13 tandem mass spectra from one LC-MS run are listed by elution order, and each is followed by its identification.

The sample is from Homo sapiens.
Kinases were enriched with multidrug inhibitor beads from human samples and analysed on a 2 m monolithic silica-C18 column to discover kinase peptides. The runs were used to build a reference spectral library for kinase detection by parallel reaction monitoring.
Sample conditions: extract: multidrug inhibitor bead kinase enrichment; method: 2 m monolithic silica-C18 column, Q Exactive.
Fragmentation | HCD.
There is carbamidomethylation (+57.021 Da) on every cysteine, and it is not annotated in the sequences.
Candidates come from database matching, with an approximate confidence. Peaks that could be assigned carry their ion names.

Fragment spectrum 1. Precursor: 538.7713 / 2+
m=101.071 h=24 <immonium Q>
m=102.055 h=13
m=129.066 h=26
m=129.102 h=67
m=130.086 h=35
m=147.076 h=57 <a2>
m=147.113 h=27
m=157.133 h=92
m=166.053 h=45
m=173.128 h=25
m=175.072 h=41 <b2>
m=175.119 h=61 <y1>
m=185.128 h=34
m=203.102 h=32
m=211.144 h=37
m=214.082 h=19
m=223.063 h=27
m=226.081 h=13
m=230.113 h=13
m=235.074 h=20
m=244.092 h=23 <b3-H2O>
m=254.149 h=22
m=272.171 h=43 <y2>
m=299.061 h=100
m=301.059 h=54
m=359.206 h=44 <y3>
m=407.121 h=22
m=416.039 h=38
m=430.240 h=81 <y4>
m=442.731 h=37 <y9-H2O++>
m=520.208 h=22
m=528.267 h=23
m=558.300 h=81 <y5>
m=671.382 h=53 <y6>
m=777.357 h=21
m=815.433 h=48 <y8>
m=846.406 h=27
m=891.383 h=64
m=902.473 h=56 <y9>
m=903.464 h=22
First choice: SSSGSLQASPR
Conf.: 99%
Alternatives: -
Calculated mass: 1075.5258 Da
Precursor neutral mass: 1075.528 Da

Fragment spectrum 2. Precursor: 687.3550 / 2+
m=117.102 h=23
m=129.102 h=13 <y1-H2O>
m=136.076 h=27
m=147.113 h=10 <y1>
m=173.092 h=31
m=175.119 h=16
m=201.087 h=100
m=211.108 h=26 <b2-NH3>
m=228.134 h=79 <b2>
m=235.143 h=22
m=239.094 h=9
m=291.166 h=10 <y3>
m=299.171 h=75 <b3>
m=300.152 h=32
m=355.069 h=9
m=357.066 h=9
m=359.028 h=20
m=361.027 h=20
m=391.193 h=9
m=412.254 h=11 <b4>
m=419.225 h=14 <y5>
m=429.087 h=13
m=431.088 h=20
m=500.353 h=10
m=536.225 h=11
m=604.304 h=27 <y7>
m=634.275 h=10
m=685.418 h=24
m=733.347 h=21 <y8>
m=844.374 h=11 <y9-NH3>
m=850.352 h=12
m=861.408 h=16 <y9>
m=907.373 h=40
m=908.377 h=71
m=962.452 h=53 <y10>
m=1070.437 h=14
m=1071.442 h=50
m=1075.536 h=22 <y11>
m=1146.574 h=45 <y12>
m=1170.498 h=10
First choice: VQALTQEGQGAGSK
Conf.: 99%
Alternatives: -
Calculated mass: 1372.6947 Da
Precursor neutral mass: 1372.695 Da

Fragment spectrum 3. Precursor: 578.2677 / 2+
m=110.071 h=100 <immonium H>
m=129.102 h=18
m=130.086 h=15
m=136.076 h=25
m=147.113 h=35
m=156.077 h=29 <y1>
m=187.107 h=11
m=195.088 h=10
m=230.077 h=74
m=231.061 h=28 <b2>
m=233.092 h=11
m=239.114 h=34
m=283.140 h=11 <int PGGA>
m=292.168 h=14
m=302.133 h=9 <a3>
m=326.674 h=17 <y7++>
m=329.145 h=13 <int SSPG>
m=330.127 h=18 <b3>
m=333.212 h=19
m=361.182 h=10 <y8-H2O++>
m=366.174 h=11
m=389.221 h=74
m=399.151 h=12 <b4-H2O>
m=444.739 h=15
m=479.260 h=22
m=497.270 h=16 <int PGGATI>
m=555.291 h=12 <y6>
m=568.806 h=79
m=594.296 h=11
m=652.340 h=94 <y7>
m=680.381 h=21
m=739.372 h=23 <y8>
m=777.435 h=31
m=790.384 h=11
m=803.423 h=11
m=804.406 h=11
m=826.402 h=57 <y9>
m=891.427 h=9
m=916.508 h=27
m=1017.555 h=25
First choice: DN(deam)VSSPGGATIH
Conf.: 99%
Alternatives: -
Calculated mass: 1154.5204 Da
Precursor neutral mass: 1154.521 Da

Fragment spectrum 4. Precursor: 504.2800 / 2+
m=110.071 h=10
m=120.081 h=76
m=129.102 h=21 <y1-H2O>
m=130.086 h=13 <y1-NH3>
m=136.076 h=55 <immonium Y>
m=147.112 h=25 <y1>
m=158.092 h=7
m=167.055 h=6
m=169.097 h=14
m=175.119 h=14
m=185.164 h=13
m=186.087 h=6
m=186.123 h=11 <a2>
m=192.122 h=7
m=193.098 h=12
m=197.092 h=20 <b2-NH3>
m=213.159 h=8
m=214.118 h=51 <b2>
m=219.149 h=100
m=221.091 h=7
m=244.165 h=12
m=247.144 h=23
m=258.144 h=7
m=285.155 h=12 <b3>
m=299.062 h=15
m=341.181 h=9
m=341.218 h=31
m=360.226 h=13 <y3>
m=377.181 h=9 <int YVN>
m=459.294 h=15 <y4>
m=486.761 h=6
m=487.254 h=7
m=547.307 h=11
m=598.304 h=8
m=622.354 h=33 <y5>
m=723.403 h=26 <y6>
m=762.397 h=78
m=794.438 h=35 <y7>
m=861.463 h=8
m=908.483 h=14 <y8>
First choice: VNATYVNVK
Conf.: 99%
Alternatives: -
Calculated mass: 1006.5447 Da
Precursor neutral mass: 1006.545 Da

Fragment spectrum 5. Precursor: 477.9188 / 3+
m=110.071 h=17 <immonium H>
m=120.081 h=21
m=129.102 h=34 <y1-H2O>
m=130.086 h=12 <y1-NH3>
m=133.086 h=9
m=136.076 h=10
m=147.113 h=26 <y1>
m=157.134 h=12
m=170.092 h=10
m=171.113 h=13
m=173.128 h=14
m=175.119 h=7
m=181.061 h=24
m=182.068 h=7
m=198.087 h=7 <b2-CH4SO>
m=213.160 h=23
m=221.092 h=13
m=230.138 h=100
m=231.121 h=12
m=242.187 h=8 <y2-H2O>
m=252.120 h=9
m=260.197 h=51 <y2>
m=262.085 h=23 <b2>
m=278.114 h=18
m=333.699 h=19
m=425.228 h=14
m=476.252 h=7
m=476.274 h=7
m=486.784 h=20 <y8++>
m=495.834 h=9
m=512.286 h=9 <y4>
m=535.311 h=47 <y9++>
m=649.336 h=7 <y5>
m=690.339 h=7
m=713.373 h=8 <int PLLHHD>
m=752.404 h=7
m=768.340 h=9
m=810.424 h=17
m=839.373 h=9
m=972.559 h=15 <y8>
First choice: NM(ox)TPPLLHHDLK
Conf.: 99%
Alternatives: -
Calculated mass: 1430.7340 Da
Precursor neutral mass: 1430.735 Da

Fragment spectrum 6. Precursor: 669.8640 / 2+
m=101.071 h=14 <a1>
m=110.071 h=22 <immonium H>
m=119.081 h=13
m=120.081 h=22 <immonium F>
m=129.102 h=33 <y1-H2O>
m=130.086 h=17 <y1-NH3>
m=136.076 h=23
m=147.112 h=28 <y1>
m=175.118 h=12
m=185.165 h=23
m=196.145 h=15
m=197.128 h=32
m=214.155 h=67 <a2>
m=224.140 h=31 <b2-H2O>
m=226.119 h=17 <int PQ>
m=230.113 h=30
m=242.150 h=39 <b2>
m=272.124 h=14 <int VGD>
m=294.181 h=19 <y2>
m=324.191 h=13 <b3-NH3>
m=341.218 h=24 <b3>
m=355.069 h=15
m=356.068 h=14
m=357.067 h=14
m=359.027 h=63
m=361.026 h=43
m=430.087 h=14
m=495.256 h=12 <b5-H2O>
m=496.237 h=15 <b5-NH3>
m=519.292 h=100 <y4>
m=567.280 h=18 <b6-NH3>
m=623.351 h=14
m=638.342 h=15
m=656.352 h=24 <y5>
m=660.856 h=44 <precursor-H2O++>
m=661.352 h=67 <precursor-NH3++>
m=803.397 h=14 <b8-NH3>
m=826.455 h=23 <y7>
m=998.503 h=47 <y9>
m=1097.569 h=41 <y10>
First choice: QLVGDAVHPQFK
Conf.: 99%
Alternatives: -
Calculated mass: 1337.7092 Da
Precursor neutral mass: 1337.713 Da

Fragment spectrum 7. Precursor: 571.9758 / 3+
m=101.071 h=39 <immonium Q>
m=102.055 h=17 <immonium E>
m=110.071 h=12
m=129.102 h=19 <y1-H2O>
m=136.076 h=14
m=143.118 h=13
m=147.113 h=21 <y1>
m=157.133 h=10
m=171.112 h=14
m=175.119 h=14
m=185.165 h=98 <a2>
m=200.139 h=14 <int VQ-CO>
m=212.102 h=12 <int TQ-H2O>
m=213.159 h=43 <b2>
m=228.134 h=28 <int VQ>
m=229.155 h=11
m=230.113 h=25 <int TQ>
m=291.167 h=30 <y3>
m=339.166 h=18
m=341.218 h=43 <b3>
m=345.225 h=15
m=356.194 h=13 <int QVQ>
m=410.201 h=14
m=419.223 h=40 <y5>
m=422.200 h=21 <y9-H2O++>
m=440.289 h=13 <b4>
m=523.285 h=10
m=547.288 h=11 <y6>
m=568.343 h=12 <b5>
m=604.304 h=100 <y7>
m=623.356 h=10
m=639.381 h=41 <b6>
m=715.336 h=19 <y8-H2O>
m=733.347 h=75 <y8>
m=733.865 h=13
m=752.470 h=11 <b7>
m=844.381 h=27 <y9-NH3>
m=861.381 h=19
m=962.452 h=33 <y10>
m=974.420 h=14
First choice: LVQVQALTQEGQGAGSK
Conf.: 99%
Alternatives: -
Calculated mass: 1712.9057 Da
Precursor neutral mass: 1712.906 Da

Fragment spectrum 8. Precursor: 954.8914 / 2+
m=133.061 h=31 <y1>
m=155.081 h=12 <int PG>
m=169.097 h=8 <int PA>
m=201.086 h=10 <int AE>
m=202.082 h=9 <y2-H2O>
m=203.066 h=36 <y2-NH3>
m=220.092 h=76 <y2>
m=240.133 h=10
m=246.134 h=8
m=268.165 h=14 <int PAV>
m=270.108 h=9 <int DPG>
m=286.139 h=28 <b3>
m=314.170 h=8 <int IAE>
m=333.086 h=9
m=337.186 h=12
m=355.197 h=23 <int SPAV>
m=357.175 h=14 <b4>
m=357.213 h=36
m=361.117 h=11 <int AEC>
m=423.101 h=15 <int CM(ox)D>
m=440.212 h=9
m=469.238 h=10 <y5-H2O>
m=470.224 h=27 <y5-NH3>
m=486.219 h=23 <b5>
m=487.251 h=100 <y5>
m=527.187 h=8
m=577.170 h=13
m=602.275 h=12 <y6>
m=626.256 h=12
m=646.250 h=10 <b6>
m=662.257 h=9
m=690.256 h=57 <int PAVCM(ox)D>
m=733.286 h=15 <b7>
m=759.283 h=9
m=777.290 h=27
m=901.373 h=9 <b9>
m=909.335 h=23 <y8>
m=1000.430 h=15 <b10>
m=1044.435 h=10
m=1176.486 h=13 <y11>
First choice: GDIAECSPAVCM(ox)DPGLSN
Conf.: 99%
Alternatives: -
Calculated mass: 1907.7700 Da
Precursor neutral mass: 1907.768 Da

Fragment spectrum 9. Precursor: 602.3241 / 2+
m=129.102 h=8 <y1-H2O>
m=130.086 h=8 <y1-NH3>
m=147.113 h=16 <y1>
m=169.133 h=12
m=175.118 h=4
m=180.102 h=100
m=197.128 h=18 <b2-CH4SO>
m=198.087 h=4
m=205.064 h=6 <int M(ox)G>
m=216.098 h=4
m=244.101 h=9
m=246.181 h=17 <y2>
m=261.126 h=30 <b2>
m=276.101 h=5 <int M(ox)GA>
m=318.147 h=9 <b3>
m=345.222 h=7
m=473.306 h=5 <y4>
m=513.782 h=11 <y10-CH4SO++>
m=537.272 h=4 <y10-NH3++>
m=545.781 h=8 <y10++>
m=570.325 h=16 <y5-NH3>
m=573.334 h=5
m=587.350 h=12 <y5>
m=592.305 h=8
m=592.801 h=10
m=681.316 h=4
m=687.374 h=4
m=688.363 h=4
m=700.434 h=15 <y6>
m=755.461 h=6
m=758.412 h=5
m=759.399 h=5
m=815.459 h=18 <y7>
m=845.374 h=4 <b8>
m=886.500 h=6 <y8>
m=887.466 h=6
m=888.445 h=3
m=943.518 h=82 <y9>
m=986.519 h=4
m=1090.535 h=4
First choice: LM(ox)GADLNNIVK
Conf.: 99%
Alternatives: -
Calculated mass: 1202.6329 Da
Precursor neutral mass: 1202.634 Da

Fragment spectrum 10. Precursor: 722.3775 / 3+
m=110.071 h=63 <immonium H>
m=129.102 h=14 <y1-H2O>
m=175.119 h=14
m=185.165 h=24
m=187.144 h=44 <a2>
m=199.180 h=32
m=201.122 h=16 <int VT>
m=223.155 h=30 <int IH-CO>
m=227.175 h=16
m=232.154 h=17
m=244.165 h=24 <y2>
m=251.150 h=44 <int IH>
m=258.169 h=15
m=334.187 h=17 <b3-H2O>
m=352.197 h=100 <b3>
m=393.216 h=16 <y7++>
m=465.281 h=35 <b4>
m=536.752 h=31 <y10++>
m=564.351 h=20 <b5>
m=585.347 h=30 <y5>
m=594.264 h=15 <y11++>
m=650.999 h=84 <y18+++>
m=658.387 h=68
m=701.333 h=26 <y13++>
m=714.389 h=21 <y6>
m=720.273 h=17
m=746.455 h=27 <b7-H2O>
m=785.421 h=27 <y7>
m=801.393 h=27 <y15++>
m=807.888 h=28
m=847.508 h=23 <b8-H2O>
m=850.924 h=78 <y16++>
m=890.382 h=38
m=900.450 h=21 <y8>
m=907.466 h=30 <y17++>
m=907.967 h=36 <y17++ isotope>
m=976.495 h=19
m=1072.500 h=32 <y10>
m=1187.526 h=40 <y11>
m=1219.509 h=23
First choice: TIHIVTVTIN(deam)GDDAENARPK
Conf.: 99%
Alternatives: -
Calculated mass: 2164.1124 Da
Precursor neutral mass: 2164.111 Da

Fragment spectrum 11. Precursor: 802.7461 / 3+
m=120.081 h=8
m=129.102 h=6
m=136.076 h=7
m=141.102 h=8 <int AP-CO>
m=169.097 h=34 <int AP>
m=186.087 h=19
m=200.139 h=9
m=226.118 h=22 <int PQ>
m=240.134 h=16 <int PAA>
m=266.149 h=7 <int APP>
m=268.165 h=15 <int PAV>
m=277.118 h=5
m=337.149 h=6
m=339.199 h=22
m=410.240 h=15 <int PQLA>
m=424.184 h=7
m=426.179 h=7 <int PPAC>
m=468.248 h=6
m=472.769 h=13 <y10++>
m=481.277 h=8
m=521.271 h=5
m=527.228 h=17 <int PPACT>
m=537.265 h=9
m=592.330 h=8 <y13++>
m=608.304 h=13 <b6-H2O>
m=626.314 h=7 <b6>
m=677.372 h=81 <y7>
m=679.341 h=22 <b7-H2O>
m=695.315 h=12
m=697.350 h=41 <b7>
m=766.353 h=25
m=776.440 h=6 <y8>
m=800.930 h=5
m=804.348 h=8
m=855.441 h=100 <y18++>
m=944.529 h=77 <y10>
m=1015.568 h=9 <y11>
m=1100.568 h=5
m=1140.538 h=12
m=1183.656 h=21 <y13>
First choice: ASEPQLAPPACTPAAPAVPGPPGPR
Conf.: 90%
Alternatives: -
Calculated mass: 2405.2162 Da
Precursor neutral mass: 2405.216 Da

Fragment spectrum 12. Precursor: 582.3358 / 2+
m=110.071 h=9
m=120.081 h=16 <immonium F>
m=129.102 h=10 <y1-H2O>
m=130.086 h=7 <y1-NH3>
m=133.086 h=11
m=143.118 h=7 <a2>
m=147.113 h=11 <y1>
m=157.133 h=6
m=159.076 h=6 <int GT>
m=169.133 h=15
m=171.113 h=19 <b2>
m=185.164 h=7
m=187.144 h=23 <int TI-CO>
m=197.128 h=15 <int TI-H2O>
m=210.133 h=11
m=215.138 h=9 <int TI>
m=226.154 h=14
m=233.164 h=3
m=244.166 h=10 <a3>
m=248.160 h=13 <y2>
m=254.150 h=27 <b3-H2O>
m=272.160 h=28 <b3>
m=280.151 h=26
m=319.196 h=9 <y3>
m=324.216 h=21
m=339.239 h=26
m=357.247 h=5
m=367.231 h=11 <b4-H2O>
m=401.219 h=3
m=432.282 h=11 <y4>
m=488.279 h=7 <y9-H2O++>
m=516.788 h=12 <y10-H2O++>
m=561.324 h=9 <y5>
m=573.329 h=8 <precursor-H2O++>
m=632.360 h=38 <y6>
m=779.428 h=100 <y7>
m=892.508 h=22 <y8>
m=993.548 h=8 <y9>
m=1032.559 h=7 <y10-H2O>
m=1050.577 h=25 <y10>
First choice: IGTIFAELATK
Conf.: 99%
Alternatives: -
Calculated mass: 1162.6598 Da
Precursor neutral mass: 1162.657 Da

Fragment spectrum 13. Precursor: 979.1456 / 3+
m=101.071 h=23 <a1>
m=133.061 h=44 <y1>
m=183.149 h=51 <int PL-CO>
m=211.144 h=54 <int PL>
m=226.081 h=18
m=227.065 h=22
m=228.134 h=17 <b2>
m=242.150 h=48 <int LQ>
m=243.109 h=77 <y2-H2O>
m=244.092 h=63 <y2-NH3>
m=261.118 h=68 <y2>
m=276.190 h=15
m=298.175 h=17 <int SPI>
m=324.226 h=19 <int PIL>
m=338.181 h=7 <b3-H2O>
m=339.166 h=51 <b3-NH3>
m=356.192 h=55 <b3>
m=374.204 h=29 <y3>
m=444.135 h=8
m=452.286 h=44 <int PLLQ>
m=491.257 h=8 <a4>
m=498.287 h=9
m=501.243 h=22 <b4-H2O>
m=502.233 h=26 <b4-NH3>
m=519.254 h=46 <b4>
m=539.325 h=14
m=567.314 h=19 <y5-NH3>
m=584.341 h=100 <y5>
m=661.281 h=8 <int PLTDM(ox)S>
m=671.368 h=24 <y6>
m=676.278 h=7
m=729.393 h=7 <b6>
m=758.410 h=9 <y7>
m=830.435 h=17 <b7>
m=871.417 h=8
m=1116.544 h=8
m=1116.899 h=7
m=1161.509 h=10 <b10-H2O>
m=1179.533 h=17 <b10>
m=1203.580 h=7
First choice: QVQYPLTDM(ox)SPILTSGDSDISSPLLQN
Conf.: 90%
Alternatives: -
Calculated mass: 2934.4168 Da
Precursor neutral mass: 2934.415 Da